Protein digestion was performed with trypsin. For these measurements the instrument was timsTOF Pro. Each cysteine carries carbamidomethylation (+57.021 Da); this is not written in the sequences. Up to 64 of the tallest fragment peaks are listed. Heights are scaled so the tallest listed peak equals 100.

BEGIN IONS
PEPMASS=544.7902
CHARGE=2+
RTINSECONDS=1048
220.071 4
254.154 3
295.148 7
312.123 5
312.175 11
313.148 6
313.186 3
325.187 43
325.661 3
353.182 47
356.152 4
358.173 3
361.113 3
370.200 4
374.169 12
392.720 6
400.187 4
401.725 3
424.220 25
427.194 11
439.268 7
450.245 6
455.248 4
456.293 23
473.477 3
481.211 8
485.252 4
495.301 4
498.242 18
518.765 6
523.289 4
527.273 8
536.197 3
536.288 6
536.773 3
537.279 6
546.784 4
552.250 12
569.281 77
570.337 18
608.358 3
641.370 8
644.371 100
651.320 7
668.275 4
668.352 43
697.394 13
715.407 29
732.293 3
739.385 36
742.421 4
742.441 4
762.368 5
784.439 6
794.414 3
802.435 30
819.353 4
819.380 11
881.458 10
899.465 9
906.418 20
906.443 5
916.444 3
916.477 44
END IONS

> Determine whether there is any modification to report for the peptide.
None to report.

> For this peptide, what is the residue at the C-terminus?
The residue is arginine (R).

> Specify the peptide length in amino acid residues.
The peptide has 11 residues.

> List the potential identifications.
#1 TANSATSPALR, 99%

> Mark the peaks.
b4-H2O 356.152 | b4 374.169 | y8-H2O^2 392.720 | y8^2 401.725 | b5-H2O 427.194 | y4-NH3 439.268 | y4 456.293 | y10-H2O^2 485.252 | y6 644.371 | y7-H2O 697.394 | y7 715.407 | y8-H2O 784.439 | y8 802.435 | y9-NH3 899.465 | y9 916.477

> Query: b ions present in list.
b4.